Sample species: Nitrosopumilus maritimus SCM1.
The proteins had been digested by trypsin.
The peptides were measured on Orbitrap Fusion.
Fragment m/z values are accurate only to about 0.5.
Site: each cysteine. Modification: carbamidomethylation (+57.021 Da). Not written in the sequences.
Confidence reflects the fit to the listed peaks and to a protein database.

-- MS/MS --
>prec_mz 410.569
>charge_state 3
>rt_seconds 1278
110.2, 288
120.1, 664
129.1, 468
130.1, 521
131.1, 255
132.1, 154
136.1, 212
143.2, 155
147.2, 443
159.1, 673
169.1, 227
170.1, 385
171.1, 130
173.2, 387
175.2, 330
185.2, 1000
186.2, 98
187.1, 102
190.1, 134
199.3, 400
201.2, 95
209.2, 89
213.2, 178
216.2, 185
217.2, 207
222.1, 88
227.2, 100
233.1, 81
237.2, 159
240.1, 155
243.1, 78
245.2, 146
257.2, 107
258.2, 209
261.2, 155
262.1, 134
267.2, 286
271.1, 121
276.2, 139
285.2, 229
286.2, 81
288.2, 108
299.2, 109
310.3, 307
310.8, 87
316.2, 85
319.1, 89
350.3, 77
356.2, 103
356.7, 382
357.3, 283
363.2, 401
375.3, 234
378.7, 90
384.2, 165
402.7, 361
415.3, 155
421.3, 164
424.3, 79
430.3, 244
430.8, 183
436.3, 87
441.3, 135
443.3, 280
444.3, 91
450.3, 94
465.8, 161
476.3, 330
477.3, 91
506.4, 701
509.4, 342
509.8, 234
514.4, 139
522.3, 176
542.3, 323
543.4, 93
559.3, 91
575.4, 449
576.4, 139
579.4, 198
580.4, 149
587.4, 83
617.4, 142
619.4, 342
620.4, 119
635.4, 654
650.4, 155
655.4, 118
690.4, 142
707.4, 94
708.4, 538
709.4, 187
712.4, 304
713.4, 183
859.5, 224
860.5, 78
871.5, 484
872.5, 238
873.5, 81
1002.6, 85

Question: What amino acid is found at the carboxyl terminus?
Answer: Lysine, K.

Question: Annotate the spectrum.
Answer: imm(H) = 110.2 | imm(F) = 120.1 | y1-H2O = 129.1 | y1 = 147.2 | a2 = 185.2 | b2 = 213.2 | y2-H2O = 258.2 | y2 = 276.2 | y5++ = 288.2 | y6++ = 356.7 | y3 = 363.2 | y7++ = 430.3 | y8++ = 465.8 | y4 = 476.3 | y4 isotope = 477.3 | y9++ = 509.4 | b10++ = 542.3 | y5 = 575.4 | y5 isotope = 576.4 | b6 = 655.4 | y6 = 712.4 | y6 isotope = 713.4 | y7 = 859.5 | y7 isotope = 860.5

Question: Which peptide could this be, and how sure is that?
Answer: LVSAFHVISEK, 99%

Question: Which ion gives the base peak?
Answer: The ion a2 gives the peak at m/z 185.2; it corresponds to the first 2 residues (LV), charge 1+, minus CO.

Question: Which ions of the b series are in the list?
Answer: b2, b6 and b10.